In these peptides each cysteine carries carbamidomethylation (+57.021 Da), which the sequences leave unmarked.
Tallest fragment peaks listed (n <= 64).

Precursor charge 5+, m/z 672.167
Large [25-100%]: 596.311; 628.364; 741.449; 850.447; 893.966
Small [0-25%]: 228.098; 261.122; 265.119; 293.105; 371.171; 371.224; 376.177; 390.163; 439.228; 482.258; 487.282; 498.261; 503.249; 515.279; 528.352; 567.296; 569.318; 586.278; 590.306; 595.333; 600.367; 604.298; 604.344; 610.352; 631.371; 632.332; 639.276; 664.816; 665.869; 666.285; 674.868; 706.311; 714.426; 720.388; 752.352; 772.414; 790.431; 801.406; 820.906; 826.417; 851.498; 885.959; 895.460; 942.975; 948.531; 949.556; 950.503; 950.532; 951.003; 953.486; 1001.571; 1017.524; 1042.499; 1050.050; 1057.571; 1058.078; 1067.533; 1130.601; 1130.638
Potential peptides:
#1 KGELSIIPYEITLLSPCLHMLPHLHFGLK, 90%
Modifications: only the fixed ones
Molecular formula: C157H250N38O39S2
Monoisotopic mass: 3355.8189 Da
Intensity explained: 60%
Bonds covered: 11 of 28
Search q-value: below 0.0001
Protein: Lysine--tRNA ligase (KARS1, Q15046)
Protein positions: 193-221
Order not fixed by the main ion series: K1-S5, P8-Y9, T12-L13, P16-L21, P22-H23, L24-K29
Ion assignments:
261.122 internal-PY
371.171 internal-PCL
371.224 b7++
390.163 internal-PYE
487.282 a5+
498.261 b5-NH3+
503.249 internal-IPYE
515.279 b5+
567.296 y14+++
596.311 y15+++
600.367 a6+
604.298 internal-PYEIT
610.352 b6-H2O+
628.364 b6+
632.332 internal-PHLHF
639.276 internal-PCLHM
714.426 y6+
741.449 b7+
752.352 internal-PCLHML
850.447 y14++
893.966 y15++
948.531 y8+
950.503 y16++
951.003 y16++ M+1
1001.571 b9+
1057.571 y18++
1058.078 y18++ M+1
1130.601 b10+

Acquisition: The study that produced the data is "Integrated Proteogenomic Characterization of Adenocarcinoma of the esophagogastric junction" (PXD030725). Organism: Homo sapiens. Digestion protease: trypsin. The spectra were recorded on autoflex.